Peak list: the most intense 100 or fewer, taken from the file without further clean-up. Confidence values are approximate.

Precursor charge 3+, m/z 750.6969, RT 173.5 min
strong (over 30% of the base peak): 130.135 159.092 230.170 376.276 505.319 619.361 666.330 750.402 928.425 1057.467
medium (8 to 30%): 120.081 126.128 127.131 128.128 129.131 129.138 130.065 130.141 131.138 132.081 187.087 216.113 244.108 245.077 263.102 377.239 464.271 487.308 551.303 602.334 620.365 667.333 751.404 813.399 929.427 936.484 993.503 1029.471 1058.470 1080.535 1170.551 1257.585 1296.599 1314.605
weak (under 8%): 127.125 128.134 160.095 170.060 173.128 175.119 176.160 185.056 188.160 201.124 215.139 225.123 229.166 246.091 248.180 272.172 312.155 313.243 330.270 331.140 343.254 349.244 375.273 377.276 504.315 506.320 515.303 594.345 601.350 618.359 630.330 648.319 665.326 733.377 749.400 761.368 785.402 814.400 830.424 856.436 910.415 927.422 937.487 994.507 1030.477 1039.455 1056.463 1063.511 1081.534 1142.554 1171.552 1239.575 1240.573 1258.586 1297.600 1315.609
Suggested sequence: [+229.1629]-FSSDFDELSGWMNEK[+229.1629] - near certain
Calculated monoisotopic mass: 2249.0716 Da; Mass error: -1.2 ppm; Backbone bonds with an ion: 13 of 14; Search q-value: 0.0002
Fragment matches: 928.425 -> b6+, 159.092 -> W immonium, 1057.467 -> b7+, 619.361 -> y3+, 666.330 -> b4+, 376.276 -> y1+, 230.170 -> cleaved tag, 130.135 -> reporter, 505.319 -> y2+, 128.128 -> reporter, 929.427 -> b6+ isotope, 1058.470 -> b7+ isotope, 129.138 -> reporter, 129.131 -> reporter, 813.399 -> b5+, 120.081 -> F immonium, 1029.471 -> a7+, 1314.605 -> b10+, 993.503 -> y6+, 131.138 -> reporter, 1080.535 -> y7+, 126.128 -> reporter, 245.077 -> int. DE, 667.333 -> b4+ isotope, 620.365 -> y3+ isotope, 130.141 -> reporter, 244.108 -> int. GW, 377.239 -> b1+, 1170.551 -> b8+, 127.131 -> reporter, 487.308 -> y2-H2O+, 1296.599 -> b10-H2O+, 464.271 -> b2+, 602.334 -> y3-NH3+, 216.113 -> int. GW-CO, 551.303 -> b3+, 1257.585 -> b9+, 263.102 -> int. DF, 936.484 -> y5+, 1239.575 -> b9-H2O+, 814.400 -> b5+ isotope, 349.244 -> a1+, 1315.609 -> b10+ isotope, 331.140 -> int. SGW, 160.095 -> W immonium isotope, 733.377 -> y4-NH3+, 506.320 -> y2+ isotope, 1142.554 -> a8+, 128.134 -> reporter, 127.125 -> reporter, 785.402 -> a5+, 910.415 -> b6-H2O+, 1171.552 -> b8+ isotope, 1030.477 -> a7+ isotope, 994.507 -> y6+ isotope, 1039.455 -> b7-H2O+, 377.276 -> y1+ isotope, 1081.534 -> y7+ isotope, 1063.511 -> y7-NH3+, 1297.600 -> b10-H2O+ isotope, 1240.573 -> b9-H2O+ isotope, 648.319 -> b4-H2O+, 201.124 -> int. LS, 1258.586 -> b9+ isotope, 937.487 -> y5+ isotope, 601.350 -> y3-H2O+, 246.091 -> int. MN, 173.128 -> int. LS-CO

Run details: Species sampled: Homo sapiens. The sample: material: lung tissue; clinical group: never-smoker lung adenocarcinoma without EGFR or ALK alteration; extract: tryptic peptides, high-pH reversed-phase fraction, global proteome; fraction: 16. Protease used: trypsin. Which instrument and fragmentation? Q Exactive and HCD.